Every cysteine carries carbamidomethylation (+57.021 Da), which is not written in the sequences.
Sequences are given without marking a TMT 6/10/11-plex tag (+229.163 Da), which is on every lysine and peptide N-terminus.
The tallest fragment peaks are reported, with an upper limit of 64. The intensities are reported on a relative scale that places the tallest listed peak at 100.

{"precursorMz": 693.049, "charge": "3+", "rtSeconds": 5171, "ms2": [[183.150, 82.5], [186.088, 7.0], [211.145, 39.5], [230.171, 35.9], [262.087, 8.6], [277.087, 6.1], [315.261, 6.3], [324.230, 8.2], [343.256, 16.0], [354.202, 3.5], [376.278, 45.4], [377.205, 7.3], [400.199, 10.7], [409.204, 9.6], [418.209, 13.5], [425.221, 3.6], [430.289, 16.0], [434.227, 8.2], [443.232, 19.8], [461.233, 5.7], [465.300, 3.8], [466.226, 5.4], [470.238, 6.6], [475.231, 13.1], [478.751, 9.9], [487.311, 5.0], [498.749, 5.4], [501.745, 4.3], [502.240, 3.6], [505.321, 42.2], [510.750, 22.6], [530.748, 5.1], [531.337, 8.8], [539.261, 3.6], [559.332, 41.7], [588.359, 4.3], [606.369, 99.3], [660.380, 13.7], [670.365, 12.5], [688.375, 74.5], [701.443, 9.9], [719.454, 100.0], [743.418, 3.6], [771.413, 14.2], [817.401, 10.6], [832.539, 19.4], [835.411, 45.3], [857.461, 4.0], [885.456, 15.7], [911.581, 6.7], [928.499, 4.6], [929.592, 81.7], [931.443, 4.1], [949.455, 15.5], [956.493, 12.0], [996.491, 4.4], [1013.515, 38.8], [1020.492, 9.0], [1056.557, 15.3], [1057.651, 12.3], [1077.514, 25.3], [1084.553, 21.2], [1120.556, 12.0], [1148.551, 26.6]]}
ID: LSEEM[Oxidation]NAGAPILTEK
Assignment confidence: near certain, 99%
Mods: oxidation on M5
Monoisotopic mass: 2076.1179 Da
Bonds covered: 14 of 14
Protein: Endonuclease MutS2 (mutS2, B8G0M9)
Location: 284-298
Measured neutral mass: 2076.125 Da
Residues the ladder does not order: none
Fragment assignments: 376.28 -> y1 +K | 505.32 -> y2 +E | 606.37 -> y3 +T | 719.45 -> y4 +L | 832.54 -> y5 +I | 929.59 -> y6 +P | 465.30 -> y6^2+ | 1057.65 -> y8 +GA | 343.26 -> b1 +L | 430.29 -> b2 +S | 559.33 -> b3 +E | 688.38 -> b4 +E | 835.41 -> b5 +M[Oxidation] | 949.46 -> b6 +N | 1020.49 -> b7 +A | 1077.51 -> b8 +G | 1148.55 -> b9 +A | 487.31 -> y2-H2O | 588.36 -> y3-H2O | 701.44 -> y4-H2O | 911.58 -> y6-H2O | 670.37 -> b4-H2O | 771.41 -> b5-CH4SO | 817.40 -> b5-H2O | 885.46 -> b6-CH4SO | 931.44 -> b6-H2O | 956.49 -> b7-CH4SO | 1013.52 -> b8-CH4SO | 1084.55 -> b9-CH4SO | 315.26 -> a1 | 531.34 -> a3 | 660.38 -> a4 | 1120.56 -> a9 | 183.15 -> int. PI-CO | 186.09 -> int. NA | 211.15 -> int. PI | 262.09 -> int. M[Oxidation]N | 277.09 -> int. EM[Oxidation] | 324.23 -> int. PIL | 230.17 -> cleaved tag

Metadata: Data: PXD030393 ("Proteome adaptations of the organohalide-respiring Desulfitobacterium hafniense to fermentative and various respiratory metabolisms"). Sample origin: Desulfitobacterium hafniense DCB-2. The protein sample was treated with trypsin for digestion. The fragmentation method was HCD, and the measurements were made on Orbitrap Fusion Lumos.